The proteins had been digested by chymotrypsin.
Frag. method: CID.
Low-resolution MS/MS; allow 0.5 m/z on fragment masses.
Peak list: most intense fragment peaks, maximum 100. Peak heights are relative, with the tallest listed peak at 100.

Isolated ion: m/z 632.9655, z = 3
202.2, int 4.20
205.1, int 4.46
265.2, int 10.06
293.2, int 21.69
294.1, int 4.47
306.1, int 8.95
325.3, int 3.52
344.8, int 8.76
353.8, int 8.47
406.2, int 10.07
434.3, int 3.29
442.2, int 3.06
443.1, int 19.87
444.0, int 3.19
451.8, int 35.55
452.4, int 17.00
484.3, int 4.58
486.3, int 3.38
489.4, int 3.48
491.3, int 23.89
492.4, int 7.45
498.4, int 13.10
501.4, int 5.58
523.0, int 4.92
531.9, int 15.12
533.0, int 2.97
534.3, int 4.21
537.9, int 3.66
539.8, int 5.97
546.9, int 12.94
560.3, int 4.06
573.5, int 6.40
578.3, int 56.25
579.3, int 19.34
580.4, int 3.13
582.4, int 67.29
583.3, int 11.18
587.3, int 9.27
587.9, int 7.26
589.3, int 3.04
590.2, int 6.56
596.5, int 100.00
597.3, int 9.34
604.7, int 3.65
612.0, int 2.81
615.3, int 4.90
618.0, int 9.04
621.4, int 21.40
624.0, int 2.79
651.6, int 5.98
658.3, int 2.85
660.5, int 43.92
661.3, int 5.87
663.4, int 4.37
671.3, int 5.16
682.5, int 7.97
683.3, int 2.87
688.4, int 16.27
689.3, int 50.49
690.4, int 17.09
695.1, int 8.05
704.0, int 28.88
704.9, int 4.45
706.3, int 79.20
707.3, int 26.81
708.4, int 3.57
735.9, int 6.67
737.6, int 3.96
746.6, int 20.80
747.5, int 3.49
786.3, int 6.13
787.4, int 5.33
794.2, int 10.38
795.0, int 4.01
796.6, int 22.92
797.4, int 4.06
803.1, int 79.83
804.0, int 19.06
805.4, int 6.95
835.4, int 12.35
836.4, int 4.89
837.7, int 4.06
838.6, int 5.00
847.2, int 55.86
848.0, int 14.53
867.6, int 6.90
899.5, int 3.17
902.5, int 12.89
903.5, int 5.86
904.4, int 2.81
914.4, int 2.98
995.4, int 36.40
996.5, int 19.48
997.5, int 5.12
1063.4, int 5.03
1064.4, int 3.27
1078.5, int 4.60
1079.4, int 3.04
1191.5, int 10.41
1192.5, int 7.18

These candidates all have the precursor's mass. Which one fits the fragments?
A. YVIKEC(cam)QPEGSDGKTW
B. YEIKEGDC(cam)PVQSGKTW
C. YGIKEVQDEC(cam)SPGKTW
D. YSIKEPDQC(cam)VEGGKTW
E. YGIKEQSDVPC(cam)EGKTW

Candidate B. b and y ions matched to peaks: 8 for A, 31 for B, 17 for C, 13 for D and 10 for E.

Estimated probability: 99%
Annotated peaks: {"596.5": "b10++", "803.1": "y14++", "706.3": "y6", "578.3": "y5", "847.2": "b15++", "689.3": "y6-NH3", "660.5": "b11++", "995.4": "b8", "451.8": "y8++", "704.0": "b12++", "707.3": "y6 13C", "491.3": "y4", "796.6": "b14++", "293.2": "b2", "746.6": "y13++", "996.5": "b8 13C", "579.3": "y5 13C", "690.4": "y6-NH3 13C", "688.4": "y6-H2O", "531.9": "y9++", "498.4": "b8++", "546.9": "b9++", "902.5": "y8", "835.4": "b7", "1191.5": "b10", "406.2": "b3", "265.2": "a2", "587.3": "b10-H2O++", "618.0": "y11++", "306.1": "y2", "353.8": "y6++", "695.1": "b12-H2O++", "492.4": "y4 13C", "1192.5": "b10 13C", "805.4": "y7", "903.5": "y8 13C", "836.4": "b7 13C", "205.1": "y1", "663.4": "b5", "534.3": "b4", "560.3": "y5-H2O", "434.3": "y3", "589.3": "y10++"}